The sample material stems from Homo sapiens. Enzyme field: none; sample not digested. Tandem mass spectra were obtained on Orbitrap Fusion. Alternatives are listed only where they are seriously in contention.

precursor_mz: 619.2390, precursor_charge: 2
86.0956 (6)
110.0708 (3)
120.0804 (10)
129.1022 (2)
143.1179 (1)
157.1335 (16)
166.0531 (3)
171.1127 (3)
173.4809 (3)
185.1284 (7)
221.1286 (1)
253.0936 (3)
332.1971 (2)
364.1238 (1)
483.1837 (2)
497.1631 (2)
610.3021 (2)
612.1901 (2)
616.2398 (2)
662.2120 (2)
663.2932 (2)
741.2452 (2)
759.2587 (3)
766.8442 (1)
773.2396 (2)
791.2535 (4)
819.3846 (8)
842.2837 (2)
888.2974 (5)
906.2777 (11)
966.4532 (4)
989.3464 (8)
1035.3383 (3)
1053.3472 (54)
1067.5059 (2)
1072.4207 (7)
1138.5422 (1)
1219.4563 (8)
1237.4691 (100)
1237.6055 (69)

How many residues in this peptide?
A total of 10 residues.

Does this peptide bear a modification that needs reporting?
Yes. To report: oxidation on M10.

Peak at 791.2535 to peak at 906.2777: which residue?
Gap: 115.0242 | Match: aspartate (D) | Residue mass: 115.0269

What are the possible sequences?
AIFDEDHDEM(ox)
ID confidence: 99%

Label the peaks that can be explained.
86.10 = immonium L/I, 110.07 = immonium H, 120.08 = immonium F, 157.13 = a2, 166.05 = y1, 185.13 = b2, 332.20 = b3, 483.18 = y4-64, 497.16 = int DEDH, 662.21 = y5, 773.24 = y6-18, 791.25 = y6, 842.28 = y7-64, 906.28 = y7, 989.35 = y8-64, 1035.34 = y8-18, 1053.35 = y8, 1072.42 = b9, 1237.47 = prec

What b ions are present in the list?
b2, b3 and b9.

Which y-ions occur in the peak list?
y1, y5, y6, y7 and y8.